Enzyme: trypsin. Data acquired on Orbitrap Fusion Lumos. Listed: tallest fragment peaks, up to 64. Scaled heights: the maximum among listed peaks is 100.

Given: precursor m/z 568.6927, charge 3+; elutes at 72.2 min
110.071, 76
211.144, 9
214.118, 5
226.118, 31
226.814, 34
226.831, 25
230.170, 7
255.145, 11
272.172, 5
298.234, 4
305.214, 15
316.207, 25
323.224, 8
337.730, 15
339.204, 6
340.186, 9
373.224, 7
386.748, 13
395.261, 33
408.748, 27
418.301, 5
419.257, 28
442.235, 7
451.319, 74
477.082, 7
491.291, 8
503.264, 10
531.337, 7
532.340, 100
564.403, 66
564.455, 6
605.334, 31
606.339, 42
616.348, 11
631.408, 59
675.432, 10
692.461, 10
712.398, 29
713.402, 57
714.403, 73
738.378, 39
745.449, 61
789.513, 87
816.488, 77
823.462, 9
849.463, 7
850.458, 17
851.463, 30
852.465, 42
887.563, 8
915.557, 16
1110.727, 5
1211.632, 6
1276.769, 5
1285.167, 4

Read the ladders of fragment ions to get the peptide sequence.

Precursor: m/z 568.6927; charge: 3+; neutral mass: 1703.056 Da.

We read the y series from the C-terminus, starting from water plus a proton (19.018):
y1 451.319: +432.301 = K(+304.21)
y2 564.403: +113.084 = L/I
y3 692.461: +128.058 = Q
y4 789.513: +97.052 = P
Between the last y ion and the whole peptide (MH+): 914.55 = a gap (residues unknown)

b series, read from the N-terminus, beginning at a proton (1.007):
b1 419.257: +418.250 = N with the terminal +304.21
b2 532.340: +113.083 = L/I
b3 631.408: +99.068 = V
b4 745.449: +114.041 = N
b5 816.488: +71.039 = A
b6 915.557: +99.069 = V

The spectrum matches [+304.2071]-NLVNAVPQLK[+304.2071], whose calculated mass is 1703.059 Da. Telling L from I takes more than these masses.

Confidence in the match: 99%
Assigned peaks:
- 532.340: b2
- 789.513: y4
- 816.488: b5
- 451.319: y1
- 564.403: y2
- 745.449: b4
- 631.408: b3
- 395.261: y4²⁺
- 226.118: internal PQ
- 419.257: b1
- 915.557: b6
- 305.214: cleaved tag
- 386.748: y4-NH3²⁺
- 692.461: y3
- 675.432: y3-NH3
- 887.563: a6
- 339.204: internal PQL
- 214.118: internal VN